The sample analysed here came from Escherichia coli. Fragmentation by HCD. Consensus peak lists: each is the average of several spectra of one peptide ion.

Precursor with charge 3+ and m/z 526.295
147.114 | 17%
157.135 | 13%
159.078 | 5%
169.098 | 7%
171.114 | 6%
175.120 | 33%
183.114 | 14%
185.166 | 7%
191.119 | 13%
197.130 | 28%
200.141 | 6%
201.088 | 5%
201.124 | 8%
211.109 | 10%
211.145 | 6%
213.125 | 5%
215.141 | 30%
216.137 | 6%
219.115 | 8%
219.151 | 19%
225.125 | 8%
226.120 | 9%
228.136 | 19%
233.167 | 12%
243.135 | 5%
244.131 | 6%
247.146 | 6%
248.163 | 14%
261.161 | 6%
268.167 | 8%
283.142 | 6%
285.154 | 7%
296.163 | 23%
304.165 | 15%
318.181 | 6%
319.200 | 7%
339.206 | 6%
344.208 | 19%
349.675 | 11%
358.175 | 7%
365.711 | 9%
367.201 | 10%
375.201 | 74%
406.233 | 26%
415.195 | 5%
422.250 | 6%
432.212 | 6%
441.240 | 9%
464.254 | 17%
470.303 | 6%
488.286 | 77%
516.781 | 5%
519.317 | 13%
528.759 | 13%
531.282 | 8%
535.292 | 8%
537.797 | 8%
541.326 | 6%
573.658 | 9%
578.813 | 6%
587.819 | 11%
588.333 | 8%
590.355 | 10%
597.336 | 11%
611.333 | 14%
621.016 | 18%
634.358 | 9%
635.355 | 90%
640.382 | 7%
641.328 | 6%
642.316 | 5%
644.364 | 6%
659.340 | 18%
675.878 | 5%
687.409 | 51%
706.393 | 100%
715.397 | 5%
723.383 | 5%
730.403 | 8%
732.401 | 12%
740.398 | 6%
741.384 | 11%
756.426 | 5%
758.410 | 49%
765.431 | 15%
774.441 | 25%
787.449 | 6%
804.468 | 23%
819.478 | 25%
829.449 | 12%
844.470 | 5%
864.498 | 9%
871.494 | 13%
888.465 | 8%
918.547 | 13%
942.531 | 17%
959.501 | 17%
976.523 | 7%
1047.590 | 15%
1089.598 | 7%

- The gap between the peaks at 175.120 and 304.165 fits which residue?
  The gap comes to 129.045. The residue that fits is glutamate (E), residue mass 129.043.

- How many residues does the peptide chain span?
  Peptide length = 14 residues.

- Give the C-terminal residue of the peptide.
  R, that is, arginine.

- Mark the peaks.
  y1 +R = 175.120, y2 +E = 304.165, y3 +A = 375.201, y4 +L = 488.286, y5 +F = 635.355, y5++ = 318.181, y6 +A = 706.393, y7 +I = 819.478, y8 +V = 918.547, y9 +E = 1047.590, y13++ = 732.401, b2 +LN = 228.136, b6 = 659.340, b7 +V = 758.410, b8 +I = 871.494, b9 +A = 942.531, b10 +F = 1089.598, y3-NH3 = 358.175, b2-NH3 = 211.109, b6-H2O = 641.328, b6-NH3 = 642.316, b7-H2O = 740.398, b7-NH3 = 741.384, a2 = 200.141, AF-CO internal = 191.119, AE internal = 201.088, SK internal = 216.137, AF internal = 219.115, FL-CO internal = 233.167, FL internal = 261.161, SSKE internal = 432.212, KEVI internal = 470.303

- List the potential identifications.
  LNSSKEVIAFLAER, probability 0.99

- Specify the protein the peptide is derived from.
  RNA chaperone ProQ (proQ, P45577), residues 7 to 20.

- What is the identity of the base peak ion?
  At m/z 706.393 the ion is y6, which denotes the last 6 residues (AFLAER), charge 1+.

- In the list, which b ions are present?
  b2, b6, b7, b8, b9 and b10.